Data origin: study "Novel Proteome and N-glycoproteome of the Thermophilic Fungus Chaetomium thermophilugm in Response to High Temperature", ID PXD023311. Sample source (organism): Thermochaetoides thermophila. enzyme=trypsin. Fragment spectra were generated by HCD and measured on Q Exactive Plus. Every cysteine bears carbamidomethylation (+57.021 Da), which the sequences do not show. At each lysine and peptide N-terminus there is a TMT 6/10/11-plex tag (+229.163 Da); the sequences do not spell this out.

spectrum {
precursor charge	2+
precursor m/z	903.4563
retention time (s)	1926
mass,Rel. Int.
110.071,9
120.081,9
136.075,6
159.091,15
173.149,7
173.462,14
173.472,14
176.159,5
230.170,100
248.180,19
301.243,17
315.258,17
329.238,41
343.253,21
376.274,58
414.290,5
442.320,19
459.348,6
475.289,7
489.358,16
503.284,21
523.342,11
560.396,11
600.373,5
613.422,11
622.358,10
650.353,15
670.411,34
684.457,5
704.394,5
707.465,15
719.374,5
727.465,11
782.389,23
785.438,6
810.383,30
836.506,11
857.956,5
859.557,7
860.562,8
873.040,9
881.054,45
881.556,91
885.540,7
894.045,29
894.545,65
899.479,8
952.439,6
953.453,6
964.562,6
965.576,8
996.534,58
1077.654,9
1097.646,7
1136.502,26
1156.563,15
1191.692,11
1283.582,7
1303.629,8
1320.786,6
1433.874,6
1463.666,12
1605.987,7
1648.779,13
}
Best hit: LCFCPGGDFFK (prob. 0.99)
Chemical formula: C78[13C]8H126N16[15N]2O20S2; Mass error: -3.6 ppm; Protein match: Monooxygenase-like protein (CTHT_0073970, G0SHZ9); Observed mass: 1804.898 Da; Residues whose order the peaks leave open: none
Annotated peaks:
376.274 y1
523.342 y2
670.411 y3
785.438 y4
899.479 y6
996.534 y7
1156.563 y8
1303.629 y9
1463.666 y10
343.253 b1
503.284 b2
650.353 b3
810.383 b4
1136.502 b8
1283.582 b9
315.258 a1
475.289 a2
622.358 a3
782.389 a4
120.081 imm(F)
230.170 tag ion